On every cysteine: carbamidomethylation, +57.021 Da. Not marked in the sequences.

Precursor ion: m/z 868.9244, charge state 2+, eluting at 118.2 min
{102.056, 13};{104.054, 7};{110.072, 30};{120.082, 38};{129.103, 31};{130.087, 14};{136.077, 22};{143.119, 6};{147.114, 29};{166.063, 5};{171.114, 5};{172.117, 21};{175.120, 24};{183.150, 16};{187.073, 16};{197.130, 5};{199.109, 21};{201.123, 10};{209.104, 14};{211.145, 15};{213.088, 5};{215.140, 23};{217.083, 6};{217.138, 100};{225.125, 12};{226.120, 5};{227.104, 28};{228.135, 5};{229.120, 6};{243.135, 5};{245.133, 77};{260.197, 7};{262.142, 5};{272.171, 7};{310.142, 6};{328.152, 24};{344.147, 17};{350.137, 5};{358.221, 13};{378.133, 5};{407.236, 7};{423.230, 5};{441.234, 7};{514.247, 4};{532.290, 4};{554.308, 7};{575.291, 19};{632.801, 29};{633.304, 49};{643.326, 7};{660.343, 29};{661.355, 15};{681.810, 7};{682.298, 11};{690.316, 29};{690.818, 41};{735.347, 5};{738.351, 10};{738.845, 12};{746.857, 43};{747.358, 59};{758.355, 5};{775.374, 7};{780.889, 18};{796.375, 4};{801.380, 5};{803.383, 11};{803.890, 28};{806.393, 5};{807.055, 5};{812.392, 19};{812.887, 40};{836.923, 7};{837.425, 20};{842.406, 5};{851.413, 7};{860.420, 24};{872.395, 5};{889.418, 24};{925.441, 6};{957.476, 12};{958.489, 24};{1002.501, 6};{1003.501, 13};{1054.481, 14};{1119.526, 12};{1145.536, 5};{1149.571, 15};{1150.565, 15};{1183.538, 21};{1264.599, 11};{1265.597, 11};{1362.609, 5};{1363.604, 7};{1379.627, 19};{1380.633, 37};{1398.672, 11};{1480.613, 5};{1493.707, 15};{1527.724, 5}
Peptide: MLLN(deam)DFLNDQNRDK
Conf.: 99%
Next best: nothing close
Modified residues: deamidation on N4
Formula: C73H117N21O26S
Mass error: +8.2 ppm
Cleavages seen: 11 of 13
From protein: Hydroxymethylglutaryl-CoA synthase, cytoplasmic (HMGCS1, Q01581)
Residues: 278-291
Species: Homo sapiens
Measured neutral mass: 1735.834 Da
Order not shown by the fragments: M1-L2, N11-R12
Peaks accounted for:
| m/z | ion |
|---|---|
| 104.054 | Imm-M |
| 120.082 | Imm-F |
| 129.103 | y1-H2O |
| 130.087 | y1-NH3 |
| 147.114 | y1 |
| 217.138 | a2 |
| 245.133 | b2 |
| 262.142 | y2 |
| 344.147 | int. LN(deam)D |
| 358.221 | b3 |
| 378.133 | int. N(deam)DF |
| 532.290 | y4 |
| 575.291 | y9++ |
| 632.801 | y10++ |
| 643.326 | y5-NH3 |
| 660.343 | y5 |
| 681.810 | y11-NH3++ |
| 690.316 | y11++ |
| 690.818 | y11++ isotope |
| 735.347 | b6 |
| 738.351 | b12++ |
| 746.857 | y12++ |
| 747.358 | y12++ isotope |
| 758.355 | y6-NH3 |
| 775.374 | y6 |
| 860.420 | parent-NH3++ |
| 872.395 | y7-NH3 |
| 889.418 | y7 |
| 1002.501 | y8 |
| 1149.571 | y9 |
| 1150.565 | y9 isotope |
| 1264.599 | y10 |
| 1265.597 | y10 isotope |
| 1362.609 | y11-NH3 |
| 1363.604 | y11-NH3 isotope |
| 1379.627 | y11 |

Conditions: The origin of the sample is Homo sapiens. Recorded for this sample: method: Q Exactive, LC-MS/MS. Enzyme: trypsin. Fragmentation was done with HCD.